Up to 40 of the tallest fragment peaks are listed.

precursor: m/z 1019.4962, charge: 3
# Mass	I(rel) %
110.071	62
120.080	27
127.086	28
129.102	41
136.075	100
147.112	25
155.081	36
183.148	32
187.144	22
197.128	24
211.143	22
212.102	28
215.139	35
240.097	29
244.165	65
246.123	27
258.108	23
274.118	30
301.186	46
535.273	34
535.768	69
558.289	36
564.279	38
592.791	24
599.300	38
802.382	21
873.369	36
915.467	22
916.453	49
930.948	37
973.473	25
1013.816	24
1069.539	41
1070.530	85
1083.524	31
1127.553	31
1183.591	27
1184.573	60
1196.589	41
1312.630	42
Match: ELEQVC(cam)NPIISGLYQGAGGPGPGGFGAQ(deam)GPK
ID confidence: strong, 95%
Formula: C134H206N36O44S
Monoisotopic mass: 3055.4709 Da
Mass error: -1.4 ppm
Intensity explained: 81%
Bond coverage: 15 of 30
Neutral mass: 3055.467 Da
Assignments: 136.075 is Y immonium, 1070.530 is y12, 535.768 is y12 2+, 244.165 is y2, 1184.573 is y14, 916.453 is y10, 301.186 is y3, 1312.630 is y16, 1196.589 is b10, 129.102 is y1-H2O, 599.300 is b5, 564.279 is y13 2+, 930.948 is y21 2+, 155.081 is int(GP), 873.369 is b7, 558.289 is y6, 215.139 is a2, 183.148 is int(PI-CO), 1127.553 is y13, 1083.524 is b9, 240.097 is int(EQ-H2O), 212.102 is int(NP), 127.086 is int(GP-CO), 120.080 is F immonium, 973.473 is y11, 147.112 is y1, 1013.816 is parent-NH3 3+, 592.791 is y14 2+, 258.108 is int(EQ), 211.143 is int(PI), 802.382 is y18 2+

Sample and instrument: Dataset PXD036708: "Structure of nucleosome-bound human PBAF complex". Sample organism: Homo sapiens. Sample conditions: strain: Expi293F; material: purified recombinant PBAF complex bound to acetylated nucleosome; treatment: DSS cross-linking with ADP-BeF3. Proteolytic enzyme: trypsin. Mass spectrometer: Q Exactive. Fragmentation method: HCD.